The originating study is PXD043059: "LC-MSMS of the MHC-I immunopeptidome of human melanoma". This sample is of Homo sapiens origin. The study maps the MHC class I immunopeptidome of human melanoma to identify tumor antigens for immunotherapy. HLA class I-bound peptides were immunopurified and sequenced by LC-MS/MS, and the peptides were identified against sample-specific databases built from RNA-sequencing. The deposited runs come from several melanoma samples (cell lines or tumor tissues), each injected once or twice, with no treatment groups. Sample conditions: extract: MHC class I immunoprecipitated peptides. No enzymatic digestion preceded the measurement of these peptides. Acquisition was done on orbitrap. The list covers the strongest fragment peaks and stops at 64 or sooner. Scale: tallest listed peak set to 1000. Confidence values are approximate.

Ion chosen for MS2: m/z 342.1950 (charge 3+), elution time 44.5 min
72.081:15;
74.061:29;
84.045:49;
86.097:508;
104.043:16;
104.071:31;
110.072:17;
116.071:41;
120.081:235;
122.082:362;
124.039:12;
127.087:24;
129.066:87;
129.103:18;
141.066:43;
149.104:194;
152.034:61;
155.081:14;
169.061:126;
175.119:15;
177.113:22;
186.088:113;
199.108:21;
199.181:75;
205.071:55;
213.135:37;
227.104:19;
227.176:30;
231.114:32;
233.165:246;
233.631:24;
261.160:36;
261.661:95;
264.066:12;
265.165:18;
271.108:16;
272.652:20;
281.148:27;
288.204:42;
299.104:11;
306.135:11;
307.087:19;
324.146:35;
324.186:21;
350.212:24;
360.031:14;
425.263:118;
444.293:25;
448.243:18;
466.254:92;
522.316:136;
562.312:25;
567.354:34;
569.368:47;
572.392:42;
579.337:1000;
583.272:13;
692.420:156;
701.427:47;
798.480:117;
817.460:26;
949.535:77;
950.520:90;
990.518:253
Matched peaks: Imm-Q-NH3 = 84.045, Imm-L/I = 86.097, Imm-H = 110.072, Imm-F = 120.081, int. GP-CO = 127.087, int. GP = 155.081, b2-NH3 = 169.061, b2 = 186.088, y3²⁺ = 213.135, int. FI-CO = 233.165, int. FI = 261.160, y4²⁺ = 261.661, y2 = 288.204, y3 = 425.263, int. GPHR = 448.243, y4 = 522.316, y5-NH3 = 562.312, y5 = 579.337, y6 = 692.420, y8-NH3 = 950.520
Peptide call: GQFIGPHRI (very strong, 99%)
PTMs: none; Molecular formula: C47H73N15O11; Calculated mass: 1023.5614 Da; Mass error: +1.7 ppm; Share of listed intensity explained: 58%; Bond coverage: 6 of 8; Taxon: Homo sapiens; Residues the ladder does not order: G1-Q2, R8-I9